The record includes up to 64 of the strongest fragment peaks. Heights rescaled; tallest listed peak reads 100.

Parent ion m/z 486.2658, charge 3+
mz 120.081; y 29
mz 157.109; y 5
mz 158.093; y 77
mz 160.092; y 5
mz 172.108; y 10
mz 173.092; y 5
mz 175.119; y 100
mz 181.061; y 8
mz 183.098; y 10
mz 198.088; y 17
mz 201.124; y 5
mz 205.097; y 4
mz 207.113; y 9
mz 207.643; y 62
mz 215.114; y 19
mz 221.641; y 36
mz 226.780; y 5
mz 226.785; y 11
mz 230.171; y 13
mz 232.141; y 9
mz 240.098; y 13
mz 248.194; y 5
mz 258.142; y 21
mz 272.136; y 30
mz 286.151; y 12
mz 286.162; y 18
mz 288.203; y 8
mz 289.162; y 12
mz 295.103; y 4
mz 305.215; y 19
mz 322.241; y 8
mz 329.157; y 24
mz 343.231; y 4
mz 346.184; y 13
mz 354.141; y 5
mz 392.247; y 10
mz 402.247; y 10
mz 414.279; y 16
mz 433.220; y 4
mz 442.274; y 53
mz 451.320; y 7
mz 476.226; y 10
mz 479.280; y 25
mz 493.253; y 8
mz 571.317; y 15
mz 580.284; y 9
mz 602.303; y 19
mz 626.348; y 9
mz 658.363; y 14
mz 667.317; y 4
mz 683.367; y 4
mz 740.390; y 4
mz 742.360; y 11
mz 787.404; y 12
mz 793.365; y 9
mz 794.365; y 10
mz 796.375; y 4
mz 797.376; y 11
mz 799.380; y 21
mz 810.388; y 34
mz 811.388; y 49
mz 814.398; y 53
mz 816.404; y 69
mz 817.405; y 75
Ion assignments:
ion	m/z
y1 +R	175.12
y2 +I	288.20
y3 +N	402.25
y5 +QQ	658.36
y6 +E	787.40
b1 +[+304.2071]-H	442.27
b1^2	221.64
b2 +E	571.32
b2^2	286.16
y1-18	157.11
y1-17	158.09
a1	414.28
cleaved tag	305.22
Putative peptide: [+304.2071]-HEVEQQNIR (0.99)
Modified residues: a TMTpro tag on the N-terminus; Error: +0.1 ppm; Share of listed intensity explained: 31%; Order not shown by the fragments: none

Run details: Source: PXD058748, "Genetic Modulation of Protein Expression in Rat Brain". Organism of origin: Rattus norvegicus. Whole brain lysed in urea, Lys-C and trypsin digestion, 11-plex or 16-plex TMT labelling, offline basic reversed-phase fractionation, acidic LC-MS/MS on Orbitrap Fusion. Sample details: material: whole brain. The protease here was trypsin. Peptides were fragmented with HCD and the spectra were recorded on Orbitrap Fusion.